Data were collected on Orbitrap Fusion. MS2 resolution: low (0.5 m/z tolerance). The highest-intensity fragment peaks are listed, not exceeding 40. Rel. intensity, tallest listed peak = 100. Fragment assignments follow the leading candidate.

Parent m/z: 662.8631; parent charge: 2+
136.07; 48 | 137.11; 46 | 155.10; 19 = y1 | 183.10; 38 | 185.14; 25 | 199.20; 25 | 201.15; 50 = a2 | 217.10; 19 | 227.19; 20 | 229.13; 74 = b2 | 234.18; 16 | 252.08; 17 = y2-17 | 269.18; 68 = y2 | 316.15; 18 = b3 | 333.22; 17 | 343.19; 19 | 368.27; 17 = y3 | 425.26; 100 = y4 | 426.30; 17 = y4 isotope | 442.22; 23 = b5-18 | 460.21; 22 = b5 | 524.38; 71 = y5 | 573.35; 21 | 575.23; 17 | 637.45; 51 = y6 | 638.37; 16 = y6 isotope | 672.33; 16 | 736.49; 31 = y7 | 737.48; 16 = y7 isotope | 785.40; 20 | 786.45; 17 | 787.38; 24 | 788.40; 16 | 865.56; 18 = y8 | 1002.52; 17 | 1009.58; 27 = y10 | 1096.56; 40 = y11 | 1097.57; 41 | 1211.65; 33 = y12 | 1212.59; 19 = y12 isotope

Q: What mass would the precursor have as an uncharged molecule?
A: Applying (m/z − 1.00728) × 2 yields 1323.712 Da.

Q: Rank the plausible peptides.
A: IDSGSEVIVGVNK[Label:13C(6)15N(2)]
Confidence in the match: 99%
Runners-up: none

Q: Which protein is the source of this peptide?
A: Methylmalonyl-CoA mutase, mitochondrial (MMUT, P22033), residues 479 to 491.

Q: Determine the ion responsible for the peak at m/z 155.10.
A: The ion y1 gives the peak at m/z 155.10; it corresponds to the last residue (K), charge 1+.